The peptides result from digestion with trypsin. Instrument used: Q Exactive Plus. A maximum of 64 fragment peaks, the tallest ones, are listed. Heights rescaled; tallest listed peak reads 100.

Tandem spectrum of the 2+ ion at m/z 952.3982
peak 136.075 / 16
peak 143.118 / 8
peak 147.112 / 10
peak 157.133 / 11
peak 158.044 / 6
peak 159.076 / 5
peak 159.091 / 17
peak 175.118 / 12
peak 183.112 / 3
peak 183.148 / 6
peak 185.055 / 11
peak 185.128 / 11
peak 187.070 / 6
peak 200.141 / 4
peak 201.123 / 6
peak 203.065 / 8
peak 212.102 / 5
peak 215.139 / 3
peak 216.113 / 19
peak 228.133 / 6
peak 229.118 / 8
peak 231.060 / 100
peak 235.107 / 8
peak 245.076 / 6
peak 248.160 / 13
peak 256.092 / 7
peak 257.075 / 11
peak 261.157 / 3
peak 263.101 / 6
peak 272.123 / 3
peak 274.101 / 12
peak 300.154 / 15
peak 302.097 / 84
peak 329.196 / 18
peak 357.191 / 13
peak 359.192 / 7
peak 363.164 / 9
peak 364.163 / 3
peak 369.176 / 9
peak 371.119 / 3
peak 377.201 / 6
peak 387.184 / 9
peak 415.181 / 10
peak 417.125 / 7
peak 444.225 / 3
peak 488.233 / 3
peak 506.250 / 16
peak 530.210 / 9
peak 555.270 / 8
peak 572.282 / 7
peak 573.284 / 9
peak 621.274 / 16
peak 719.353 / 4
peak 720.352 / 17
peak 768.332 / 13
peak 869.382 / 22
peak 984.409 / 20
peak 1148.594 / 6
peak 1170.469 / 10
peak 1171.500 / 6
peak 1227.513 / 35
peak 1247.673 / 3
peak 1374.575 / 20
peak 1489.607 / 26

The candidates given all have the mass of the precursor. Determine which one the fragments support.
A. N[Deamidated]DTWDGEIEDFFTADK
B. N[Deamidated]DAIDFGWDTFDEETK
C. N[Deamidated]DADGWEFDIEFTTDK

(B)
Counting the matched b and y ions gives 2 for A, 15 for B and 4 for C.

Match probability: 98%
Annotation: 147.112: y(1); 248.160: y(2); 377.201: y(3); 506.250: y(4); 621.274: y(5); 768.332: y(6); 869.382: y(7); 984.409: y(8); 1227.513: y(10); 1374.575: y(11); 1489.607: y(12); 231.060: b(2); 302.097: b(3); 415.181: b(4); 530.210: b(5); 359.192: y(3)-H2O; 488.233: y(4)-H2O; 203.065: a(2); 274.101: a(3); 387.184: a(4); 157.133: internal AI-CO; 159.076: internal DA-CO; 185.128: internal AI; 187.070: internal DA; 201.123: internal ID-CO; 229.118: internal ID; 235.107: internal DF-CO; 245.076: internal DE; 263.101: internal DF; 300.154: internal DAI; 159.091: W immonium